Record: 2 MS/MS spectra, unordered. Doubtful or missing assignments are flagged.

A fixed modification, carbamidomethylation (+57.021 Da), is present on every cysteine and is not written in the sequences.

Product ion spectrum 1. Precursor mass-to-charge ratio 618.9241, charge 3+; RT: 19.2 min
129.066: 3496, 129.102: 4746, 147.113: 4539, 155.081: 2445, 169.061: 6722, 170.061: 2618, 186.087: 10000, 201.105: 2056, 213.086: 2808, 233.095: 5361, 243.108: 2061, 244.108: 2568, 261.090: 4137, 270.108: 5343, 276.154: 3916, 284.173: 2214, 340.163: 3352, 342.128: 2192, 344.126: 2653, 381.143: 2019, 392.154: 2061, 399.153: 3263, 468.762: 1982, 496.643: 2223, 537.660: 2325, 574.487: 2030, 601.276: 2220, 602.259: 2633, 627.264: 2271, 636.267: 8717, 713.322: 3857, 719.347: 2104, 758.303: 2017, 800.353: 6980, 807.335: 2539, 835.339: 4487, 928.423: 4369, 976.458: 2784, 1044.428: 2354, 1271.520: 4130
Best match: GQGPDEPMDGASGENEHK (confidence 0.99)
Monoisotopic mass: 1853.7486 Da
Ions assigned: b2 (186.09), y12²⁺ (636.27), y7 (800.35), b2-NH3 (169.06), internal GPD (270.11), y1-H2O (129.10), y1 (147.11), y16²⁺ (835.34), y9 (928.42), y12 (1271.52), y6 (713.32), internal GA (129.07), b4 (340.16), internal GPDE (399.15), internal PD (213.09), internal PMD (344.13), internal GP (155.08), y12-H2O²⁺ (627.26), y2 (284.17), internal PDE (342.13), b3 (243.11), y14²⁺ (758.30)

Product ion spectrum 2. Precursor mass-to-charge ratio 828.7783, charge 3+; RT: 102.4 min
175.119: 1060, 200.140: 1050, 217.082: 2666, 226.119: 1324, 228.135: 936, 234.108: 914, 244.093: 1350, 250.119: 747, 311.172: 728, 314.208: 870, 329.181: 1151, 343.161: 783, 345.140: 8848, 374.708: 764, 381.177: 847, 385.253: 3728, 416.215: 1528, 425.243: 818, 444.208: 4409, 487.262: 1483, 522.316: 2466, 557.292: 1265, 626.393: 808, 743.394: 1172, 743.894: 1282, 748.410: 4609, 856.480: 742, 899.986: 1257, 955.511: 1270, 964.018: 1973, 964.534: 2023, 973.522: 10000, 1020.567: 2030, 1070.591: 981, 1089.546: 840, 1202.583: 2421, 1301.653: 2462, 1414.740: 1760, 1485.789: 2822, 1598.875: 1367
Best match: unidentified

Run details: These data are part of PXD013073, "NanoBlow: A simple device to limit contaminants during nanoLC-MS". The analysed material came from Mus musculus. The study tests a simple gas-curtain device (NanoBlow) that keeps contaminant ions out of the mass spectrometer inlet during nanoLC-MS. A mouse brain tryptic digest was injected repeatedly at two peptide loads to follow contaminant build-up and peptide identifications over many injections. Recorded for this sample: material: brain tryptic digest; dose: 100 ng peptide injected. The protein sample was treated with trypsin for digestion. Peptides were fragmented with HCD and the spectra were recorded on Q Exactive.